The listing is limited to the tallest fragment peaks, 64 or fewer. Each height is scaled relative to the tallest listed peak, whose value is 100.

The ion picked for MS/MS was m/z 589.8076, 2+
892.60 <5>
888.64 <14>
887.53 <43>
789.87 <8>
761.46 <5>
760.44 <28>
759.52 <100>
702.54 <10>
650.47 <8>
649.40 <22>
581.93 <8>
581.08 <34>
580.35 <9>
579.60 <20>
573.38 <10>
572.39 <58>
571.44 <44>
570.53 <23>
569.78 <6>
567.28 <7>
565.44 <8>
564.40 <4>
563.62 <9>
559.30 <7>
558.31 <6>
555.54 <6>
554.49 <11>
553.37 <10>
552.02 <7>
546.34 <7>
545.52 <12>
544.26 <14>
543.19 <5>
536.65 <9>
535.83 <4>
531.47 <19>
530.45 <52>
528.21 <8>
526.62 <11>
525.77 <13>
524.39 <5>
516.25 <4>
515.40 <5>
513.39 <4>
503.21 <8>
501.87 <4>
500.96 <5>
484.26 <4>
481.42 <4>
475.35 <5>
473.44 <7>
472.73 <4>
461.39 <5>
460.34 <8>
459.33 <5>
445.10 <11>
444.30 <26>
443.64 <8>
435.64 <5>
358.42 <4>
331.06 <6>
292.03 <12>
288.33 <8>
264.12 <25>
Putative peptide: (+57.02)-AYKGGDQQVR
Probability: 65%
Other contenders: anything else (prob. 35%)
Annotation:
y8++ or b8-H2O++ 444.30
b4-H2O 459.33
b4-NH3 460.34
y4-NH3 513.39
y4 530.45
y4 M+1 531.47
prec-H2O++ 581.08
b6 649.40
b6 M+1 650.47
y6 702.54
y7 759.52
y8 887.53
y8 M+1 888.64

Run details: Species: Mus musculus. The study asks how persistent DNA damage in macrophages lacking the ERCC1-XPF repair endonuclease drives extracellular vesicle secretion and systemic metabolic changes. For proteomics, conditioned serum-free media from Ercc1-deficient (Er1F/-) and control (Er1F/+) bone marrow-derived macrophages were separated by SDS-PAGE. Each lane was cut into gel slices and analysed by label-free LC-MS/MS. Peptides were produced with trypsin as the protease. The spectra were recorded on LTQ Orbitrap. The fragment scans are low resolution (about ±0.5 m/z).